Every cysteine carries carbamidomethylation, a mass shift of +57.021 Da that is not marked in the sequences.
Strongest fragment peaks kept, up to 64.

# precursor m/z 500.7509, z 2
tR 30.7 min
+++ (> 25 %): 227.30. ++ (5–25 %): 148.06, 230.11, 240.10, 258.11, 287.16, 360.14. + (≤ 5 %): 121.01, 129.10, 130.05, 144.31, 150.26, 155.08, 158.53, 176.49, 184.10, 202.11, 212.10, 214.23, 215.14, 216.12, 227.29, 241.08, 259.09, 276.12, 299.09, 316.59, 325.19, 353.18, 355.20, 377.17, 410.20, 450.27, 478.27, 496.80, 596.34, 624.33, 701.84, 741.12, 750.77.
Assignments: b2 = 258.11, y1 = 148.06, b2-H2O = 240.10, a2 = 230.11, y3-NH3 = 360.14, y3 = 377.17, y2-NH3 = 259.09, b4-H2O = 410.20, b3-H2O = 353.18, y2 = 276.12, y1-H2O = 130.05, a6 = 596.34, b2-NH3 = 241.08, int. GPVT = 355.20, b6 = 624.33
Leading candidate: EQLGPVTQE
Posterior probability: 0.99
Next best: none
Mods: none
Molecular formula: C42H69N11O17
Mass error: -0.0 ppm
Precursor neutral mass: 999.487 Da
Termini: one end was not made by the enzyme
Residues the ladder does not order: E1-Q2, L3-V6

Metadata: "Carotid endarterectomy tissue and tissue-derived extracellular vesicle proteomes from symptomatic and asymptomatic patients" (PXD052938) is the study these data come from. The sample was taken from Homo sapiens. Tissue was pulverised and extracted in RIPA buffer. EVs were isolated by collagenase digestion, size exclusion chromatography and density gradient ultracentrifugation. Digestion used the PreOmics iST kit (Lys-C/trypsin). Label-free LC-MS/MS was run on an Orbitrap Exploris 480. Proteolysis was carried out with trypsin. The spectra come from Orbitrap Exploris 480, and fragmentation was by HCD.